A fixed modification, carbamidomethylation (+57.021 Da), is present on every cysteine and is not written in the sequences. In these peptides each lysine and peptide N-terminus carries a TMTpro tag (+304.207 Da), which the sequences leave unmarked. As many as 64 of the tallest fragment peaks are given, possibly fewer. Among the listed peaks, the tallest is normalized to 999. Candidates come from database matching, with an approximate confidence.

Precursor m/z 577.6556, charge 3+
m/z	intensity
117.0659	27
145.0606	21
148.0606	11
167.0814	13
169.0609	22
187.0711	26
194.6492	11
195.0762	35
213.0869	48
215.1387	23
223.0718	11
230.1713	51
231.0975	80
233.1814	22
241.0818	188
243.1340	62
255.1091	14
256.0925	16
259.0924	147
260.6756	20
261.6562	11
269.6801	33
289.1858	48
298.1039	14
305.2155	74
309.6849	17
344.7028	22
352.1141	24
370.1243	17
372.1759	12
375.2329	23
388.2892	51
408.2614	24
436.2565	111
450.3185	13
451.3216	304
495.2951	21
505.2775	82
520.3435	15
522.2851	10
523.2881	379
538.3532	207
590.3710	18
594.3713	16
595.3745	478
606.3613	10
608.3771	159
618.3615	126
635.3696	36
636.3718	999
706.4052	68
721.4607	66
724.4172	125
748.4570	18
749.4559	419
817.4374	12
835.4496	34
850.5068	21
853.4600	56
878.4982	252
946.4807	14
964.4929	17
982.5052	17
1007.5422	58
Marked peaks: y1 451.32; y2 538.35; y2++ 269.68; y3 595.37; y4 724.42; y5 853.46; y6 982.51; b1 436.26; b2 523.29; b3 636.37; b4 749.46; b5 878.50; b6 1007.54; y2-H2O 520.34; y2-H2O++ 260.68; y3-H2O++ 289.19; y4-H2O 706.41; y5-H2O 835.45; y6-H2O 964.49; b2-H2O 505.28; b3-H2O 618.36; a1 408.26; a2 495.30; a3 608.38; a4 721.46; a5 850.51; GS-CO internal 117.07; GS internal 145.06; EG-H2O internal 169.06; EG internal 187.07; IE-CO internal 215.14; EE-CO internal 231.10; EE-H2O internal 241.08; IE internal 243.13; EE internal 259.09; IEE internal 372.18; whole tag 305.22
Sequence: MSLIEEEGSK, 99%
Share of listed intensity explained: 90%
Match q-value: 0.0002
Source protein: Glycogen phosphorylase, liver form (PYGL, P06737)
Residues: 429-438
Measured neutral mass: 1729.945 Da
Residues whose order the peaks leave open: none

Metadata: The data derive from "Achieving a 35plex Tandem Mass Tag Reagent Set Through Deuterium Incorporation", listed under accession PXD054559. Sample source (organism): Homo sapiens. The sample: material: cells. Proteins were cut into peptides with trypsin. The data were collected using HCD fragmentation.